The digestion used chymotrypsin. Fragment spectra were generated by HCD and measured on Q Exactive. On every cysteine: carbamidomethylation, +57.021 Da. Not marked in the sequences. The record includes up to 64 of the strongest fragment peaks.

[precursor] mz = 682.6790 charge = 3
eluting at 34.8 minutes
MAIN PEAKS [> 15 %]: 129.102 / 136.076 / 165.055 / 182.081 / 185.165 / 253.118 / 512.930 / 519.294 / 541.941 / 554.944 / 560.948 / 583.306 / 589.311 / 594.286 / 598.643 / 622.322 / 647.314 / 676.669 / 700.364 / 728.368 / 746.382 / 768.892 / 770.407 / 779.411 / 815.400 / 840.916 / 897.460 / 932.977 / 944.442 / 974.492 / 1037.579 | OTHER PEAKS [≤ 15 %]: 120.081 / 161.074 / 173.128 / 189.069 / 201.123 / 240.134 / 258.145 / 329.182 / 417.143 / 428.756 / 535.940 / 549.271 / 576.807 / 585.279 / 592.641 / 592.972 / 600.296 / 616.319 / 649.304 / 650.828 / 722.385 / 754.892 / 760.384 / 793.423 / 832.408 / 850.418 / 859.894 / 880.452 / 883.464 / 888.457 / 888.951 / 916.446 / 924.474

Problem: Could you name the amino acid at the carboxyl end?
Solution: The residue is tyrosine (Y).

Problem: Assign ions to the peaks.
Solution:
182.081	y1 +Y
253.118	y2 +A
647.314	y6
746.382	y7 +V
974.492	y9 +DI
616.319	y11++ +EK
728.368	b7
815.400	b8 +S
944.442	b9 +E
594.286	b11++ +KD
650.828	b12++ +I
700.364	b13++ +V
768.892	b14++ +H
840.916	b16++ +SG
897.460	b17++ +L
932.977	b18++ +A
585.279	b11-H2O++
760.384	b14-NH3++
832.408	b16-NH3++
888.457	b17-H2O++
888.951	b17-NH3++
924.474	b18-NH3++
916.446	a9
676.669	parent-H2O+++
240.134	int ISG-H2O
258.145	int ISG
329.182	int ISGA
136.076	imm(Y)

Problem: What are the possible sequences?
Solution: QDRISGASEKDIVHSGLAY (very strong)

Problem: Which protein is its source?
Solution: Glutamate dehydrogenase 1, mitochondrial (GLUD1, P00367), residues 494 to 512.

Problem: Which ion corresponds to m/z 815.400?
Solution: That peak, m/z 815.400, is b8: the first 8 residues (QDRISGAS), charge 1+.